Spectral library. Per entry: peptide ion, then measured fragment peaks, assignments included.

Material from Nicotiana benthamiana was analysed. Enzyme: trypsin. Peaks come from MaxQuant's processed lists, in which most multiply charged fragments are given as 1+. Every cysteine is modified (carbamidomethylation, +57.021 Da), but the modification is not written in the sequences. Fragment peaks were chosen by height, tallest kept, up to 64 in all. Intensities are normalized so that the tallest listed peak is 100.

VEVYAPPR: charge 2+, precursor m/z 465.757
102.055 = 15 [immonium E]; 120.081 = 58
129.102 = 47; 130.086 = 21
133.043 = 50; 136.076 = 27 [immonium Y]
143.118 = 24; 147.113 = 51
171.113 = 19; 173.092 = 14
173.128 = 17; 175.119 = 40 [y1]
176.020 = 49; 183.113 = 12
185.165 = 17; 201.123 = 49 [a2]
204.134 = 15; 205.097 = 12
213.069 = 18; 213.159 = 12
215.139 = 31; 229.118 = 70 [b2]
230.096 = 15; 231.977 = 15
232.140 = 38; 241.064 = 14
243.134 = 26; 246.181 = 13
258.091 = 14; 262.139 = 25
291.999 = 17; 314.171 = 14
336.190 = 20; 345.225 = 15
359.139 = 14; 369.225 = 28 [y3]
386.209 = 96; 408.225 = 22
440.261 = 36 [y4]; 448.705 = 19
449.197 = 17; 457.218 = 98
457.711 = 25; 459.267 = 31
489.267 = 15; 503.257 = 22
555.293 = 37; 573.310 = 55
603.324 = 71 [y5]; 608.290 = 23
616.342 = 15; 651.332 = 15
674.357 = 100; 679.327 = 58
684.343 = 16; 687.378 = 74
702.393 = 80 [y6]; 729.434 = 14
759.337 = 15; 771.411 = 53
792.411 = 29; 816.429 = 49
831.438 = 17 [y7]; 929.531 = 56
Certainty: confident

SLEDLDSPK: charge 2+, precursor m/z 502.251
102.055 = 5 [immonium E]; 110.071 = 3
120.081 = 4; 128.107 = 3
129.066 = 2; 129.102 = 11 [y1-H2O]
130.086 = 4 [y1-NH3]; 136.076 = 4
143.118 = 1; 147.113 = 9 [y1]
149.045 = 2; 155.118 = 2
157.133 = 2; 173.128 = 100 [a2]
175.119 = 5; 183.149 = 2
185.128 = 1; 185.165 = 2
187.107 = 2; 187.144 = 7
201.123 = 29 [b2]; 213.087 = 1
215.139 = 5 [LE-CO internal]; 225.123 = 2 [LE-H2O internal]
226.155 = 3 [y2-H2O]; 229.118 = 2 [DL internal]
240.098 = 3; 241.154 = 1
243.134 = 4 [LE internal]; 244.165 = 15 [y2]
281.051 = 2; 288.203 = 2
299.061 = 4; 311.135 = 2
330.166 = 1 [b3]; 331.197 = 10 [y3]
375.236 = 1; 415.037 = 3
444.732 = 2; 446.224 = 6 [y4]
449.251 = 2; 474.225 = 2
484.312 = 4; 488.318 = 2
494.280 = 4; 559.308 = 11 [y5]
586.356 = 5; 603.344 = 3
674.333 = 24 [y6]; 677.381 = 2
745.420 = 4; 775.382 = 4
785.366 = 14 [y7-H2O]; 788.350 = 2
790.364 = 3; 791.405 = 2
792.409 = 4; 803.376 = 79 [y7]
889.462 = 12; 916.457 = 3 [y8]
984.516 = 1; 1002.612 = 2
1004.492 = 5; 1004.568 = 2
Certainty: confident

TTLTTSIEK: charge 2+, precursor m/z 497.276
101.071 = 9; 102.055 = 8 [immonium E]
110.071 = 39; 120.081 = 29
128.107 = 8; 129.102 = 50 [y1-H2O]
130.086 = 46 [y1-NH3]; 131.118 = 13
136.076 = 30; 143.118 = 17
147.113 = 37 [y1]; 157.097 = 22
159.076 = 8; 171.076 = 9
171.112 = 10; 175.108 = 53 [a2]
175.119 = 27; 185.092 = 25 [b2-H2O]
187.144 = 58; 189.087 = 11
201.123 = 12; 203.102 = 44 [b2]
207.112 = 13; 215.139 = 17
217.082 = 13; 233.165 = 19
235.120 = 7; 242.150 = 9
258.144 = 10 [y2-H2O]; 276.155 = 15 [y2]
298.176 = 12 [b3-H2O]; 321.179 = 8
347.192 = 8; 385.209 = 7
404.250 = 8; 441.251 = 11
474.266 = 8; 476.271 = 10 [y4]
577.319 = 20 [y5]; 644.413 = 7
666.331 = 8; 678.367 = 73 [y6]
733.389 = 32; 746.392 = 8
750.344 = 15; 751.349 = 33
759.435 = 26; 776.427 = 14
777.353 = 9; 778.362 = 44
791.450 = 100 [y7]; 822.414 = 9
856.488 = 41; 861.399 = 11
862.384 = 18; 874.490 = 8 [y8-H2O]
879.410 = 15; 880.453 = 10
892.502 = 11 [y8]; 931.510 = 26
957.528 = 7; 975.544 = 39
993.490 = 43; 1032.594 = 21
Certainty: confident

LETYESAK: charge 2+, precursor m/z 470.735
102.055 = 10 [immonium E]; 110.071 = 2
120.081 = 2; 123.080 = 2
127.086 = 2; 129.102 = 13 [y1-H2O]
130.086 = 4 [y1-NH3]; 136.076 = 8 [immonium Y]
138.055 = 8; 143.118 = 2
147.113 = 14 [y1]; 153.102 = 3
171.113 = 3; 173.128 = 2
175.119 = 8; 183.149 = 2
197.128 = 4; 200.139 = 2 [y2-H2O]
201.087 = 3; 201.123 = 2 [y2-NH3]
202.053 = 2; 211.144 = 4
213.087 = 2; 215.139 = 66 [a2]
218.150 = 5 [y2]; 237.123 = 4 [TY-CO internal]
243.134 = 31 [b2]; 244.165 = 3
245.096 = 4; 260.196 = 2
265.118 = 5 [TY internal]; 293.113 = 2 [YE internal]
299.148 = 2 [y5^2]; 305.182 = 20 [y3]
324.228 = 2; 329.194 = 6
344.181 = 2 [b3]; 357.218 = 4
357.249 = 7; 380.144 = 2 [YES internal]
394.160 = 3 [ETY internal]; 396.181 = 2
405.180 = 2; 416.212 = 4 [y4-H2O]
434.224 = 15 [y4]; 442.275 = 4
442.313 = 2; 452.324 = 2
452.724 = 2; 463.181 = 2
481.192 = 2 [TYES internal]; 534.216 = 2
549.270 = 2; 582.338 = 3
597.287 = 18 [y5]; 639.357 = 3
680.325 = 3 [y6-H2O]; 696.377 = 17
698.334 = 100 [y6]; 791.355 = 4
809.365 = 23 [y7-H2O]; 827.376 = 40 [y7]
876.469 = 10; 922.449 = 7
Certainty: confident

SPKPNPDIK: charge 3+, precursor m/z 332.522
120.081 = 34; 129.102 = 38 [y1-H2O]
130.086 = 10 [y1-NH3]; 131.081 = 6
136.075 = 7; 141.102 = 14
143.118 = 4; 147.113 = 21 [y1]
157.097 = 4 [b3^2]; 159.076 = 5
159.113 = 11; 169.133 = 10
171.112 = 6; 175.119 = 21
176.989 = 6; 185.092 = 4 [b2]
186.123 = 3; 197.128 = 4
199.180 = 11; 199.938 = 4
213.087 = 7; 226.155 = 6
227.174 = 3; 233.132 = 19
233.165 = 10; 233.642 = 5
236.642 = 11 [y4^2]; 240.134 = 6
258.146 = 4; 260.197 = 19 [y2]
263.653 = 8; 275.636 = 3
286.151 = 4; 295.177 = 3 [b3-H2O]
304.161 = 17; 360.198 = 10
373.183 = 10; 375.223 = 5 [y3]
379.209 = 9; 386.203 = 8
387.188 = 6; 395.195 = 8
403.230 = 36; 430.267 = 3
437.181 = 19; 466.277 = 5
472.276 = 13 [y4]; 478.274 = 17
486.266 = 10; 487.288 = 12
494.265 = 5; 507.265 = 11
516.313 = 13; 517.297 = 10
524.282 = 7 [b5]; 526.298 = 53
550.265 = 18; 551.285 = 33
563.285 = 10; 599.350 = 100
646.365 = 4; 649.329 = 6
683.372 = 21 [y6]; 908.520 = 13 [y8]
Certainty: confident